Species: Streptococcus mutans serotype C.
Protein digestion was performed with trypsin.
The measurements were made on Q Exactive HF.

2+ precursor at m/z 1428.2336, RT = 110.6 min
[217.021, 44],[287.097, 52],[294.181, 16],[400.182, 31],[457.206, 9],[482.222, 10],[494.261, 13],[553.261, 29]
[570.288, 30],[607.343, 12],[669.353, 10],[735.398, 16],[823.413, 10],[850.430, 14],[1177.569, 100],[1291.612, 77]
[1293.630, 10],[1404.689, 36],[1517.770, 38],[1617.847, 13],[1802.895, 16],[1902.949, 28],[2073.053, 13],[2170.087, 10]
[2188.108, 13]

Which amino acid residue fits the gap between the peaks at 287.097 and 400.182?
A difference of 113.085 is observed; it matches leucine or isoleucine (L/I), residue mass 113.084.

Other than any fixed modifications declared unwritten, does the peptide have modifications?
Nope.

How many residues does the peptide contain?
27 residues.

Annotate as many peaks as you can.
mz,ion
294.181,y2+
494.261,y4+
607.343,y5+
735.398,y6+
850.430,y7+
1177.569,y10+
1291.612,y11+
1404.689,y12+
1517.770,y13+
1902.949,y17+
2073.053,y19+
287.097,b3+
400.182,b4+
570.288,b6+
669.353,b7+
2170.087,y20-NH3+
482.222,b5-NH3+
553.261,b6-NH3+

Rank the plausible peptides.
NGDIVAVNGITGQVIINPTEDQIAEFK, probable, 90%